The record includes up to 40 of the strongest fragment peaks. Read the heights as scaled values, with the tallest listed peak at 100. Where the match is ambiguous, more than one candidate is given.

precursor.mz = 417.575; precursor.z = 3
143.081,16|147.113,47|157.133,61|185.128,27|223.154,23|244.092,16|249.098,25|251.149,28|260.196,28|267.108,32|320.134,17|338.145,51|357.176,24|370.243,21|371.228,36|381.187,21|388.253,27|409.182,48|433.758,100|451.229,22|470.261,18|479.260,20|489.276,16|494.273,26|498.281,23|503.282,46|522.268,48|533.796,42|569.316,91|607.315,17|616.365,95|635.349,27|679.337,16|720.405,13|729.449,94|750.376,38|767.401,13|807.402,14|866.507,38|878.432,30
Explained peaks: 433.76 is y7++, 616.37 is y5+, 729.45 is y6+, 569.32 is y10++, 157.13 is a2+, 338.15 is int. AEH, 522.27 is b5+, 409.18 is int. AAEH, 147.11 is y1+, 503.28 is y4+, 533.80 is y9++, 866.51 is y7+, 371.23 is y3-NH3+, 267.11 is int. EH, 251.15 is int. HL, 260.20 is y2+, 185.13 is b2+, 635.35 is b6+, 388.25 is y3+, 494.27 is a5+, 249.10 is int. EH-H2O, 357.18 is int. LDQ, 498.28 is y8++, 223.15 is int. HL-CO, 451.23 is int. AEHL, 370.24 is y3-H2O+, 479.26 is int. HLLD, 470.26 is int. LLDQ, 320.13 is int. AEH-H2O, 244.09 is int. DQ, 489.28 is y8-H2O++, 143.08 is int. AA
Top candidate: LAAEHLLDQLK - 99%
Modified residues: none; Cleavages seen: 10 of 10; Measured neutral mass: 1249.703 Da; Residues the ladder does not order: none

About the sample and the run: The study asks what drives the large variation in nucleoid-associated protein (NAP) abundance across archaea, combining phylogenomics with quantitative proteomics. This deposit holds whole-cell extract proteomes of Methanomassiliicoccus luminyensis, used to measure relative NAP investment as a fraction of total protein. Sample details: organism: Methanomassiliicoccus luminyensis; strain: DSM 25720; material: cells; extract: whole cell extract; time: 10 days growth. Proteins were subjected to digestion with trypsin. Fragmentation was carried out by HCD, with Q Exactive as the instrument.